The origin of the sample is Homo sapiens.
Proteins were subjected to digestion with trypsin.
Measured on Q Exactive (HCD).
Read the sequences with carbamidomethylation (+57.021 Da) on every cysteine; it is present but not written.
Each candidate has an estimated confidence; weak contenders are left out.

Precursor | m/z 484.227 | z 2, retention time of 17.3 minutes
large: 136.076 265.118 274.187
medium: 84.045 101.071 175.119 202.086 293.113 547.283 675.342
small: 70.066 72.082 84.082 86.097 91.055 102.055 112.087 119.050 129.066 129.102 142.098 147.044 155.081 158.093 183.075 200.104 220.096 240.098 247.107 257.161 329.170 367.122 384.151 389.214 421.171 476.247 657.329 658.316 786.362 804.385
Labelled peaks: 175.119 (y1) | 274.187 (y2) | 389.214 (y3) | 476.247 (y4) | 547.283 (y5) | 675.342 (y6) | 804.385 (y7) | 293.113 (b2) | 421.171 (b3) | 158.093 (y1-17) | 257.161 (y2-17) | 657.329 (y6-18) | 658.316 (y6-17) | 329.170 (y6-18^2+) | 265.118 (a2) | 200.104 (internal-QA) | 72.082 (imm. V) | 84.045 (imm. E-18) | 101.071 (imm. Q) | 102.055 (imm. E) | 112.087 (imm. R-17) | 136.076 (imm. Y)
Ranking:
1) YEQASDVR: confident, 99%
Formula: C40H62N12O16 | Intensity explained: 86% | Backbone bonds with an ion: 7 of 7 | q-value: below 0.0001 | Residues the ladder does not order: none